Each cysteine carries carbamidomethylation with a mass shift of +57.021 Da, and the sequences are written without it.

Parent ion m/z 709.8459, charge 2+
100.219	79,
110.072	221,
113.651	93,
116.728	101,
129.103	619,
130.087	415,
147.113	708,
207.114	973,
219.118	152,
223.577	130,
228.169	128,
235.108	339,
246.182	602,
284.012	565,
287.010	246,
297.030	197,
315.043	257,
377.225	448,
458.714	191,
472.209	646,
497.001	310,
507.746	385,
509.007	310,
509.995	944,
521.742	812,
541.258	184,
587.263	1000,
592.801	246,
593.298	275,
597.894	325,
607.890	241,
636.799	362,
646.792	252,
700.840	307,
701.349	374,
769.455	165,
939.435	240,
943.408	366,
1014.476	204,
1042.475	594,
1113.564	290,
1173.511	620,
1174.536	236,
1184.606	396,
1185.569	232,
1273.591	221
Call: SFANDDRHVMVK
ID confidence: confident
Other contenders: -
Modifications: none | Chemical formula: C60H95N19O19S | Error: +0.0 ppm | Explained intensity: 62% | Bond coverage: 7 of 11 | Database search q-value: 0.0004 | Protein match: Spermatid perinuclear RNA-binding protein (STRBP, Q96SI9) | Position in protein: 6-17 | Measured neutral mass: 1417.677 Da
Fragment matches: imm. H at 110.072 | y1-H2O at 129.103 | y1-NH3 at 130.087 | y1 at 147.113 | a2 at 207.114 | b2 at 235.108 | y2 at 246.182 | y3 at 377.225 | b8²⁺ at 472.209 | b9²⁺ at 521.742 | b10²⁺ at 587.263 | y10²⁺ at 592.801 | y10²⁺ isotope at 593.298 | b11²⁺ at 636.799 | prec-H2O²⁺ at 700.840 | y6 at 769.455 | b8 at 943.408 | a9 at 1014.476 | b9 at 1042.475 | y9 at 1113.564 | b10 at 1173.511 | y10 at 1184.606

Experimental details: The sample was prepared from Homo sapiens. Conditions of this sample: strain: HepG2; material: cell lysate; extract: biotinylated RNA probe streptavidin pull-down; fraction: gel band 04. The digest was prepared with trypsin. Recorded on Orbitrap Fusion Lumos.